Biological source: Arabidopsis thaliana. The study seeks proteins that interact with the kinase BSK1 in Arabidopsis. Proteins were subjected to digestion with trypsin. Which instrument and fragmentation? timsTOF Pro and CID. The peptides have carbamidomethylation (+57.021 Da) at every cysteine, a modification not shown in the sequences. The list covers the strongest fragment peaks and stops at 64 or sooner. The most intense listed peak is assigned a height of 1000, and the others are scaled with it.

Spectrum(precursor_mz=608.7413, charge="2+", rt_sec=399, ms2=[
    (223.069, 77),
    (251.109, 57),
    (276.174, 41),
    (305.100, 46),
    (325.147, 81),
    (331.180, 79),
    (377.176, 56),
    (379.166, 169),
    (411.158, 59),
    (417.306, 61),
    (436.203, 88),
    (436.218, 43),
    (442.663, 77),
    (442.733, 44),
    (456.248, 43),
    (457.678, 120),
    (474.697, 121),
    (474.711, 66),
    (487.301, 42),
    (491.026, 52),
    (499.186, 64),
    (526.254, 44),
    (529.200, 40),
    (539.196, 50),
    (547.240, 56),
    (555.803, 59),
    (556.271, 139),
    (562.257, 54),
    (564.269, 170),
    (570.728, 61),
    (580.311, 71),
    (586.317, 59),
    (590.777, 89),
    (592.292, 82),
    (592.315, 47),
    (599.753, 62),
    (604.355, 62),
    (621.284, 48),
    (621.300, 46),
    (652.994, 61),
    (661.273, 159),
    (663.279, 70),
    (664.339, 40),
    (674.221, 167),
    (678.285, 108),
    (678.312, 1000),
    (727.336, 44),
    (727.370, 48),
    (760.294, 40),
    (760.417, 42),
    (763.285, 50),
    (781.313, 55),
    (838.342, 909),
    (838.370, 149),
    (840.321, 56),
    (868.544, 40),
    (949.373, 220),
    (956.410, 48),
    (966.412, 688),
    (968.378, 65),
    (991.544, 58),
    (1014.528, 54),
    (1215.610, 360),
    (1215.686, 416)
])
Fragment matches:
276.174	y2 +TR
436.203	y3 +C
564.269	y4 +Q
621.284	y5 +G
678.312	y6 +G
838.342	y7 +C
966.412	y8 +Q
251.109	b2 +SY
379.166	b3 +Q
539.196	b4 +C
781.313	b7 +GGQ
547.240	y4-17
661.273	y6-17
411.158	y7-17(2+)
949.373	y8-17
474.697	y8-18(2+)
763.285	b7-18
599.753	precursor-18(2+)
Plausible peptides:
1. SYQCGGQCTR, probability 0.90
Modifications: only the fixed ones
Error: -6.6 ppm
Neutral mass: 1215.468 Da
Order taken from the database: S1-Y2, T9-R10